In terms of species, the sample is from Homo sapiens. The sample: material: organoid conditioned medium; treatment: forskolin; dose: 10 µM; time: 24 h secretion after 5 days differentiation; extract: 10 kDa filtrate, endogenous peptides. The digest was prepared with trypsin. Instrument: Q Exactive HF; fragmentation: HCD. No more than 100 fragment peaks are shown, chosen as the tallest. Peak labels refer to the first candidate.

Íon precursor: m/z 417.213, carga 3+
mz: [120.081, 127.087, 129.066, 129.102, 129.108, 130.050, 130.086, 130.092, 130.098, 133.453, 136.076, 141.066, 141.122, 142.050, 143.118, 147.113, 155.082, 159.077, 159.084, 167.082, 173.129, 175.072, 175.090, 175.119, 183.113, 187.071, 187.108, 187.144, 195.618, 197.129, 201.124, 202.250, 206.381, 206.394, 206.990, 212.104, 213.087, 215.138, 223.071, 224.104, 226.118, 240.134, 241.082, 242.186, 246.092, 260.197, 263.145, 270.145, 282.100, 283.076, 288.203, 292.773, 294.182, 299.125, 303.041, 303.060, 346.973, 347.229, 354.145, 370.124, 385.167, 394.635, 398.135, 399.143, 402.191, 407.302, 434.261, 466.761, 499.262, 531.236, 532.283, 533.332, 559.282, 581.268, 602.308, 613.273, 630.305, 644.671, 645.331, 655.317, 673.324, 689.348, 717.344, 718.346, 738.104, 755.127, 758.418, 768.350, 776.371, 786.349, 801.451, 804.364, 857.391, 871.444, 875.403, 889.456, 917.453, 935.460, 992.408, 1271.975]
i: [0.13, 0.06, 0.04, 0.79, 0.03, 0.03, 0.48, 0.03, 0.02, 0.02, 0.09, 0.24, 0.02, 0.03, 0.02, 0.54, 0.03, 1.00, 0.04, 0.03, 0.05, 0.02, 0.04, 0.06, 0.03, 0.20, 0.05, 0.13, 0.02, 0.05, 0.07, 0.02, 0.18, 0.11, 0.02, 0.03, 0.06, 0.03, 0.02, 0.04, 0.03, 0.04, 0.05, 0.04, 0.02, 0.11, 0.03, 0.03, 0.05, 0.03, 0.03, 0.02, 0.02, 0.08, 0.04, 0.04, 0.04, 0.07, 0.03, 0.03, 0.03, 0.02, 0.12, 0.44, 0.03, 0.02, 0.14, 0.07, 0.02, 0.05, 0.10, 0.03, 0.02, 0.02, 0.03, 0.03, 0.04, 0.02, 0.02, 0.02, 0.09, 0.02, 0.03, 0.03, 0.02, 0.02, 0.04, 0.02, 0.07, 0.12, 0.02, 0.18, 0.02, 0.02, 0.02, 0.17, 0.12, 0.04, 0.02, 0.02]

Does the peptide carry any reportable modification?
No, none to report.

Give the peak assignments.
y1 147.113
y2 260.197
y3 347.229
y4 434.261
y5 533.332
y8^2+ 466.761
y9^2+ 532.283
b2 187.071
y1-H2O 129.102
y1-NH3 130.086
y2-H2O 242.186
y7-NH3 801.451
y10-NH3^2+ 559.282
a2 159.077
int. MNR 402.191
int. NREV 499.262
int. MNRE 531.236

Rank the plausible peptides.
DAMNREVSSLK - 0.99

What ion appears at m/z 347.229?
m/z 347.229 is y3: the last 3 residues (SLK), charge 1+.